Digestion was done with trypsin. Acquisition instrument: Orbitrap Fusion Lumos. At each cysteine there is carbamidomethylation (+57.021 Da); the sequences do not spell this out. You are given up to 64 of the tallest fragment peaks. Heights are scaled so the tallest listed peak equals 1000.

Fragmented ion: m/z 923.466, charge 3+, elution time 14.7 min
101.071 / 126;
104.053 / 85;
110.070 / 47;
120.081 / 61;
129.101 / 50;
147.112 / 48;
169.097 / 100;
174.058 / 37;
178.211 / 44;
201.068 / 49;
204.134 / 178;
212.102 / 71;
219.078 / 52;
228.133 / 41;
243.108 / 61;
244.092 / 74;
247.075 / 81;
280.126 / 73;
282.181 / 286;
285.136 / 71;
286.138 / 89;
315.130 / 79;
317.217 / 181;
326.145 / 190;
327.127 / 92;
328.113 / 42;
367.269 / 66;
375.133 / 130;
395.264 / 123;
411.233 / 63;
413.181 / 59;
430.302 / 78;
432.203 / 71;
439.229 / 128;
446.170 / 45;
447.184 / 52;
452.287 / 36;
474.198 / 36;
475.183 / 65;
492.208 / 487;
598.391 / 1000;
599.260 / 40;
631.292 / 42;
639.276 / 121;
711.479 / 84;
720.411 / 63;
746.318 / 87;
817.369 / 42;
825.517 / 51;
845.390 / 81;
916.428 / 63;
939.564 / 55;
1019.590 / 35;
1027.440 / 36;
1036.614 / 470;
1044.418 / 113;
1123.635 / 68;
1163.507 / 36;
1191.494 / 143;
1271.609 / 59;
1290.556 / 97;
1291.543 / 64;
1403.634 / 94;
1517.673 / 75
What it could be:
  MDQADAQFHFVLNQSPNNIPALLGK: 99%
Monoisotopic mass: 2767.3752 Da; Measured neutral mass: 2767.376 Da; Order taken from the database: M1-D2, D5-H9, P20-A21
Interpreted peaks:
- imm. Q, 101.071
- imm. M, 104.053
- imm. H, 110.070
- imm. F, 120.081
- y1-18, 129.101
- y1, 147.112
- int PA, 169.097
- y2, 204.134
- int PN, 212.102
- a2, 219.078
- int LN, 228.133
- int NQ, 243.108
- int DQ, 244.092
- b2, 247.075
- int IPA, 282.181
- int FH, 285.136
- int DQA, 315.130
- y3, 317.217
- int PNN, 326.145
- b3, 375.133
- int IPAL, 395.264
- y4, 430.302
- int FHF, 432.203
- int PNNI, 439.229
- b4, 446.170
- int PALLG, 452.287
- y6, 598.391
- y7, 711.479
- y8, 825.517
- y9, 939.564
- y10-17, 1019.590
- y10, 1036.614
- b9, 1044.418
- y11, 1123.635
- b10, 1191.494
- b11, 1290.556
- b12, 1403.634
- b13, 1517.673